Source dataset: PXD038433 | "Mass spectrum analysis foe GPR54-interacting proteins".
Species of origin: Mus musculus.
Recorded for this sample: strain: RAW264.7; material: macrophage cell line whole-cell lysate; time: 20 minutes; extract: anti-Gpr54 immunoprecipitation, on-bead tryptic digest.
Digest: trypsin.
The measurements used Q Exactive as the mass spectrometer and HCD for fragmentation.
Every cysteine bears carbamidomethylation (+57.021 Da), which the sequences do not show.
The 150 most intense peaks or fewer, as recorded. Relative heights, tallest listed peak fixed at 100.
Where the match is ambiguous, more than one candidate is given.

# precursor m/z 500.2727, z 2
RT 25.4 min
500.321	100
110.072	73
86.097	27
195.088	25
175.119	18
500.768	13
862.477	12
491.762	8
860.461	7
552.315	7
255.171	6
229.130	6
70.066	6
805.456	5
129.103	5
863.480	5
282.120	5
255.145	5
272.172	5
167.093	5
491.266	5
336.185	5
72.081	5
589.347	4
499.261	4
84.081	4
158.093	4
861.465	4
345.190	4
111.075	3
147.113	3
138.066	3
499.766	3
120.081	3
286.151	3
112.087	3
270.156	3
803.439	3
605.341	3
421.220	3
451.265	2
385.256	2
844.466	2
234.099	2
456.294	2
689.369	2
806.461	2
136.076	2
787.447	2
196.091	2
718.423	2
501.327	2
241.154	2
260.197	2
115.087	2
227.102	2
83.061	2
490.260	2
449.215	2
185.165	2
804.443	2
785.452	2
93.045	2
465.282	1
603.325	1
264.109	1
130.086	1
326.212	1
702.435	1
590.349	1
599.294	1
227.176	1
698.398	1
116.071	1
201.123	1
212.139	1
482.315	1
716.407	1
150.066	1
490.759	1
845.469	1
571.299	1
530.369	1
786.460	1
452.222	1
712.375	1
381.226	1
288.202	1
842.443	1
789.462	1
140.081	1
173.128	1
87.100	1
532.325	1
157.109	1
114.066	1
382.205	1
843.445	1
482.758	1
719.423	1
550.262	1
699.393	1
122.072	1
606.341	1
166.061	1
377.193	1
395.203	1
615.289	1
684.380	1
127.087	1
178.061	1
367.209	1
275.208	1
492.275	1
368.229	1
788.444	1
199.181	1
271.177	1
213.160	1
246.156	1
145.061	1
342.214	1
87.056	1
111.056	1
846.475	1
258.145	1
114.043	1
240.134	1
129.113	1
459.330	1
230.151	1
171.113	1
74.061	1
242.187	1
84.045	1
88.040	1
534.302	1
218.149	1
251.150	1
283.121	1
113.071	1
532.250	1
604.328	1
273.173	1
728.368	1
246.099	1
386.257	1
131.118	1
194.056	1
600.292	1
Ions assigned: nothing assigned
Putative IDs: unidentified
Observed mass: 998.531 Da